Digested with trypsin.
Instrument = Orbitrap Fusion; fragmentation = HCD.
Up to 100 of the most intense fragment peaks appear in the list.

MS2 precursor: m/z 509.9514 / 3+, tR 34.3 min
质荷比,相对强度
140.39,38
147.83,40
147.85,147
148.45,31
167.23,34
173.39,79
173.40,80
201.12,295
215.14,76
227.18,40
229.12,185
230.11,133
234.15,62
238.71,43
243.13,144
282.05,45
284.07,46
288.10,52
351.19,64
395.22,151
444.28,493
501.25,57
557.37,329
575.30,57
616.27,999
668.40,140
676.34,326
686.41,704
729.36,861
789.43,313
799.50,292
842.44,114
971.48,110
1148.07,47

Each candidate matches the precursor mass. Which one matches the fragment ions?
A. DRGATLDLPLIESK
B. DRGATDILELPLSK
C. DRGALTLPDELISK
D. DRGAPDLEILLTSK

Selected: B, DRGATDILELPLSK.

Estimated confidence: 99%
Peak labels: 616.27 (b6); 729.36 (b7); 686.41 (y6); 444.28 (y4); 557.37 (y5); 201.12 (internal LS); 799.50 (y7); 229.12 (internal DI); 243.13 (internal LE); 668.40 (y6-H2O); 230.11 (internal GAT); 842.44 (b8); 971.48 (b9); 215.14 (internal LE-CO); 234.15 (y2); 501.25 (b5); 227.18 (internal IL)